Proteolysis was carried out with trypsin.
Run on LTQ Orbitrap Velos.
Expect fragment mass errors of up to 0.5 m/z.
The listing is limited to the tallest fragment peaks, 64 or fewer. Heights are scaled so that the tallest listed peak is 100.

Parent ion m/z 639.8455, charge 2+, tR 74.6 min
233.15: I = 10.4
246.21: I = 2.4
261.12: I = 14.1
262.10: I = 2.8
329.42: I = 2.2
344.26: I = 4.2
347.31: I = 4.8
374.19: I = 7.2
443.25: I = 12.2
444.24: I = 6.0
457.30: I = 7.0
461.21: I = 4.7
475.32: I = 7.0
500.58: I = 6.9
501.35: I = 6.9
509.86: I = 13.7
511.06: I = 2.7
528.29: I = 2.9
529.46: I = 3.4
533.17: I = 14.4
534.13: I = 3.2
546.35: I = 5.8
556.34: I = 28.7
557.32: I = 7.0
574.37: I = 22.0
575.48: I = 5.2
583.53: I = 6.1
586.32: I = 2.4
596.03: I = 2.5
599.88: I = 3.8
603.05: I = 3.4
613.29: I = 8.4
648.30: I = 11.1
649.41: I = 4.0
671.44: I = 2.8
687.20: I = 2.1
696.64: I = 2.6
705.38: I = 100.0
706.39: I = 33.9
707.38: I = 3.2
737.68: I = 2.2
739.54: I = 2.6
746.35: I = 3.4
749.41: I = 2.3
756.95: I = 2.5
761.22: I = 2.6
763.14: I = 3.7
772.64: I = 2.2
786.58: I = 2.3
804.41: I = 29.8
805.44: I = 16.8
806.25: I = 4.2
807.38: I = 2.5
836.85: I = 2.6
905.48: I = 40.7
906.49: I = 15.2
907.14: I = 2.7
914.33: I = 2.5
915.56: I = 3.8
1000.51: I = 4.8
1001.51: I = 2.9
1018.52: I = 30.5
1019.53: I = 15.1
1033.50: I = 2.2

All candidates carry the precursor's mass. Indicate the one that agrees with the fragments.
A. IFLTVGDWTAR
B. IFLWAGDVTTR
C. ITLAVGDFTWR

The answer is IFLTVGDWTAR, option A. b and y ion matches: 16 for A, 7 for B and 2 for C.

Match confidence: confident, 99%
Fragment assignments: [(705.38, "y6"), (905.48, "y8"), (706.39, "y6 iso1"), (1018.52, "y9"), (804.41, "y7"), (556.34, "b5-H2O"), (574.37, "b5"), (805.44, "y7 iso1"), (906.49, "y8 iso1"), (1019.53, "y9 iso1"), (533.17, "y4"), (261.12, "b2"), (509.86, "y9++"), (648.30, "y5"), (233.15, "a2"), (613.29, "b6-H2O"), (374.19, "b3"), (557.32, "b5-H2O iso1"), (475.32, "b4"), (457.30, "b4-H2O"), (546.35, "a5"), (575.48, "b5 iso1"), (1000.51, "y9-H2O"), (347.31, "y3"), (649.41, "y5 iso1"), (746.35, "b7"), (534.13, "y4 iso1"), (246.21, "y2"), (1033.50, "b9")]